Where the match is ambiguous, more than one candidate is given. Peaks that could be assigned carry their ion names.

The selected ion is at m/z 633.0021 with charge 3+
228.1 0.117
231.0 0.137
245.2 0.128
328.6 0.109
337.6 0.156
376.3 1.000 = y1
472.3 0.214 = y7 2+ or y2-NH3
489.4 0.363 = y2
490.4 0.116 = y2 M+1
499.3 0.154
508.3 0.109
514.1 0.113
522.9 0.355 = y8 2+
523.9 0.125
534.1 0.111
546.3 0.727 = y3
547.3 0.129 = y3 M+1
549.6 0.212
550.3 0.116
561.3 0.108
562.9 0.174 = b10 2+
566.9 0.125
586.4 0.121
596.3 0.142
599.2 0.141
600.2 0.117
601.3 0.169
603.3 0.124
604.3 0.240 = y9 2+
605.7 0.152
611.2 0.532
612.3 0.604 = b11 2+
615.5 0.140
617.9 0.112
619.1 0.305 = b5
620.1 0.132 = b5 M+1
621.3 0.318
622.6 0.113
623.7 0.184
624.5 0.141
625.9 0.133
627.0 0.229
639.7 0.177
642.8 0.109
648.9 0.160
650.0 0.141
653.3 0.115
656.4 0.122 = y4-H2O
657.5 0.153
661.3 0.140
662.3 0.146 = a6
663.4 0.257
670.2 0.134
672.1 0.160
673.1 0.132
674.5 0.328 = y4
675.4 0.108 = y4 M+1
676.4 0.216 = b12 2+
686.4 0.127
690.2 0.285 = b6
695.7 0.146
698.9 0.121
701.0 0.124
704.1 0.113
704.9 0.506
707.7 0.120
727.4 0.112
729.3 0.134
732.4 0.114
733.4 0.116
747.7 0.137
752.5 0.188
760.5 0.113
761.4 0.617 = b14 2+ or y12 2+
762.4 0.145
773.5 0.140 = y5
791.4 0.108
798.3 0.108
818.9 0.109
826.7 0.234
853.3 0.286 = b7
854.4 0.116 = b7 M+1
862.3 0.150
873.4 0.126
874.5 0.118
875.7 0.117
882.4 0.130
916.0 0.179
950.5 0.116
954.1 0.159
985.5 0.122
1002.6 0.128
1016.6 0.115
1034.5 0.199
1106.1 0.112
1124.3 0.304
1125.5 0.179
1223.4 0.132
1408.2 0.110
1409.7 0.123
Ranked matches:
- ESC(cam)LEAYTGIVQGLK(tmt) 99%
Molecular formula: C80[13C]4H138N19[15N]O27S; Calculated mass: 1895.9866 Da; Mass error: -1.1 ppm; Cleavages seen: 8 of 14; Protein match: Importin subunit beta-1 (KPNB1, Q14974); Protein positions: 763-777; Organism: Homo sapiens; Measured neutral mass: 1895.984 Da; Order taken from the database: E1-E5, T8-I10

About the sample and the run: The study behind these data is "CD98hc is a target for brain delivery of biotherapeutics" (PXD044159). Taxon: Homo sapiens. Protein cleavage by trypsin. Instrument: Orbitrap Fusion; fragmentation: CID. Fragment tolerance: 0.5 m/z.